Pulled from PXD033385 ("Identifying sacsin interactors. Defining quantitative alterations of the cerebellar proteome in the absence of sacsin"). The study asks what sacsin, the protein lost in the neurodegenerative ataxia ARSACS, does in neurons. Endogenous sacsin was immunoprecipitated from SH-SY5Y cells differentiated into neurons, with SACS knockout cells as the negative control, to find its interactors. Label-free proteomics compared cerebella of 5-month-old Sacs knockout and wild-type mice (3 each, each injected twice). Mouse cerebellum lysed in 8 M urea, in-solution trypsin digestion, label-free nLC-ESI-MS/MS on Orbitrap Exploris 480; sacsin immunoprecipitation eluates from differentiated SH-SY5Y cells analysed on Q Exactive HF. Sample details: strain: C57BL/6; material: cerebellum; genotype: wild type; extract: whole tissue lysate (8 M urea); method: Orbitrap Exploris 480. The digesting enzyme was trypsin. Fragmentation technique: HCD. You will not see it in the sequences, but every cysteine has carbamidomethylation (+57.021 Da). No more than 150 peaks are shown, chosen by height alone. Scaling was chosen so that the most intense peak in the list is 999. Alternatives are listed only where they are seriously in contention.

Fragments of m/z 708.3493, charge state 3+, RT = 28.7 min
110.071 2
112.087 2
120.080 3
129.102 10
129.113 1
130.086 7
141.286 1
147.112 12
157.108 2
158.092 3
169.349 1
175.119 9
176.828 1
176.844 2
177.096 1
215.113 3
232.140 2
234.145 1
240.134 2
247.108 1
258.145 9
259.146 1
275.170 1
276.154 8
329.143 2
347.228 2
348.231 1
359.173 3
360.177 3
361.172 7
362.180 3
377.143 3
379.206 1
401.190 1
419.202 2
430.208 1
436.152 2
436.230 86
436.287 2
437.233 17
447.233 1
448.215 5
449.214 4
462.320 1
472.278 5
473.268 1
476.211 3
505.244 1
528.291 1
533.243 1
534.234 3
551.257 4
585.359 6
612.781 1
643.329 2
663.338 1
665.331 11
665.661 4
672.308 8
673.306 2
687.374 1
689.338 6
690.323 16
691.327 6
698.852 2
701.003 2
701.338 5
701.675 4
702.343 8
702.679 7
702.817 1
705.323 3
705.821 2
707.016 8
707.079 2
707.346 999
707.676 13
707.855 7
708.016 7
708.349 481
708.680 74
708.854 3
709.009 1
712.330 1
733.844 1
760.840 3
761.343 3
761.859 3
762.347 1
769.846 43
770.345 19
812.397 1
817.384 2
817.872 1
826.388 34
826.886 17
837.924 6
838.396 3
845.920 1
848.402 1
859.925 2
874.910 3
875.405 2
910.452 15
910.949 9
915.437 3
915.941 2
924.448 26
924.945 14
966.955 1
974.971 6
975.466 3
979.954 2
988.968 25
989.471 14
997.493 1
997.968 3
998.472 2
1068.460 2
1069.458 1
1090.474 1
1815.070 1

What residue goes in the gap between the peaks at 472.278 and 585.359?
The separation is 113.081, consistent with leucine or isoleucine (L/I) at residue mass 113.084.

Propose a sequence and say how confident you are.
EYRPYETERQADLPVEK
Estimated confidence: confident
Could also be: none found

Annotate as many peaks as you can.
147.112 y1+, 276.154 y2+, 472.278 y4+, 585.359 y5+, 528.291 y9++, 643.329 y11++, 837.924 y14++, 997.493 y16++, 665.331 y16+++, 1068.460 b8+, 612.781 b9++, 712.330 b11++, 769.846 b12++, 826.388 b13++, 874.910 b14++, 924.448 b15++, 988.968 b16++, 129.102 y1-H2O+, 130.086 y1-NH3+, 258.145 y2-H2O+, 698.852 y12-H2O++, 760.840 b12-H2O++, 761.343 b12-NH3++, 817.384 b13-H2O++, 817.872 b13-NH3++, 915.437 b15-H2O++, 979.954 b16-H2O++, 702.343 parent-H2O+++, 708.349 parent+++, 112.087 R-NH3 immonium, 129.113 R immonium, 259.146 y2-H2O+ iso1, 665.661 y16+++ iso1, 702.679 parent-H2O+++ iso1, 708.680 parent+++ iso1, 709.009 parent+++ iso2, 770.345 b12++ iso1, 826.886 b13++ iso1, 875.405 b14++ iso1, 915.941 b15-H2O++ iso1, 924.945 b15++ iso1, 989.471 b16++ iso1, 1069.458 b8+ iso1